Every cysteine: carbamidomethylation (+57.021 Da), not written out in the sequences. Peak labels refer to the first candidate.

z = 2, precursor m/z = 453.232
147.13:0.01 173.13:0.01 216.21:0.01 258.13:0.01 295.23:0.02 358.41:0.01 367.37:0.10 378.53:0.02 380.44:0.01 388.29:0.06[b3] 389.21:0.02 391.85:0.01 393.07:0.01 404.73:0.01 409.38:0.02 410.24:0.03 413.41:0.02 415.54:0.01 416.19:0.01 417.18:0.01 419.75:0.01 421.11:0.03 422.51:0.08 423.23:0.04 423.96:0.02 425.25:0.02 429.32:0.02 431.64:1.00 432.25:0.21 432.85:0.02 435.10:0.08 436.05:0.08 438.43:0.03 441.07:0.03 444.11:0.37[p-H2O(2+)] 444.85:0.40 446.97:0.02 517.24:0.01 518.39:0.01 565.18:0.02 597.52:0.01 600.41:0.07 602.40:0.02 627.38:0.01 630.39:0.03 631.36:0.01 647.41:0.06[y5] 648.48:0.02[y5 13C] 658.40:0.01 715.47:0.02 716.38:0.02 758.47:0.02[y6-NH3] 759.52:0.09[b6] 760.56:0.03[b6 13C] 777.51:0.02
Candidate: [Carbamyl]-SKEELEK (0.60)
Neutral mass: 904.449 Da

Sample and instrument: The sample material stems from Bacillus subtilis subsp. subtilis str. 168. Conditions of this sample: strain: 168 trp+; material: cells; extract: Lys-C digest; method: LTQ Orbitrap Elite, CID. Fragmentation: CID. Fragment tolerance: 0.5 m/z.